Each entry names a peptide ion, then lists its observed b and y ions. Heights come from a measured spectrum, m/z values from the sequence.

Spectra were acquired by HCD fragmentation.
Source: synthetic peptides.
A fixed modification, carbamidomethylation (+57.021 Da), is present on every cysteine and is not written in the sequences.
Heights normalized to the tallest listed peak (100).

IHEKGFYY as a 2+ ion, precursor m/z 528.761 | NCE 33
1) 182.081; 60 y1+
2) 251.150; 51 b2+
3) 345.145; 23 y2+
4) 356.692; 3 b6++
5) 380.193; 17 b3+
6) 438.224; 6 b7++
7) 472.219; 100 y7++
8) 508.288; 4 b4+
9) 565.309; 7 b5+
10) 677.329; 14 y5+
11) 712.378; 23 b6+
12) 806.372; 30 y6+
13) 875.441; 12 b7+
14) 943.431; 15 y7+

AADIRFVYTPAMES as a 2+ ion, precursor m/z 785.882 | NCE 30
1) 106.050; 7 y1+
2) 143.081; 3 b2+
3) 235.092; 15 y2+
4) 258.108; 5 b3+
5) 366.133; 21 y3+
6) 437.170; 2 y4+
7) 468.751; 5 b8++
8) 519.274; 12 b9++
9) 527.294; 9 b5+
10) 534.223; 68 y5+
11) 567.801; 16 b10++
12) 603.319; 16 b11++
13) 635.271; 15 y6+
14) 668.840; 2 b12++
15) 674.362; 6 b6+
16) 733.361; 2 b13++
17) 773.430; 27 b7+
18) 936.494; 45 b8+
19) 1037.542; 100 b9+
20) 1200.572; 2 y10+
21) 1205.631; 70 b11+
22) 1336.672; 33 b12+

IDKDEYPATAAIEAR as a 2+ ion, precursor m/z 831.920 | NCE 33
1) 175.119; 5 y1+
2) 229.118; 2 b2+
3) 246.156; 12 y2+
4) 357.213; 3 b3+
5) 375.199; 3 y3+
6) 472.240; 9 b4+
7) 488.283; 2 y4+
8) 559.320; 4 y5+
9) 601.283; 8 b5+
10) 630.357; 4 y6+
11) 717.865; 6 y13++
12) 731.405; 4 y7+
13) 764.346; 8 b6+
14) 775.378; 2 y14++
15) 802.442; 6 y8+
16) 899.495; 100 y9+
17) 1062.558; 22 y10+
18) 1191.600; 10 y11+
19) 1306.627; 14 y12+

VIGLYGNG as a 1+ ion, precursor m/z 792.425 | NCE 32
1) 190.082; 18 y2+
2) 213.160; 29 b2+
3) 247.104; 10 y3+
4) 270.181; 100 b3+
5) 383.265; 22 b4+
6) 410.167; 32 y4+
7) 523.251; 3 y5+
8) 546.329; 3 b5+
9) 580.273; 4 y6+
10) 603.350; 2 b6+
11) 693.357; 3 y7+
12) 717.393; 2 b7+

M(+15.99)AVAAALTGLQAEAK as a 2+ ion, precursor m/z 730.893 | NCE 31
1) 147.113; 4 y1+
2) 218.150; 9 y2+
3) 219.080; 64 b2+
4) 318.148; 100 b3+
5) 347.193; 4 y3+
6) 389.185; 20 b4+
7) 418.230; 14 y4+
8) 460.222; 14 b5+
9) 531.260; 11 b6+
10) 546.288; 16 y5+
11) 644.344; 4 b7+
12) 659.372; 7 y6+
13) 716.394; 30 y7+
14) 745.391; 2 b8+
15) 817.441; 43 y8+
16) 930.525; 43 y9+
17) 1001.563; 52 y10+
18) 1072.600; 49 y11+
19) 1143.637; 78 y12+
20) 1242.705; 21 y13+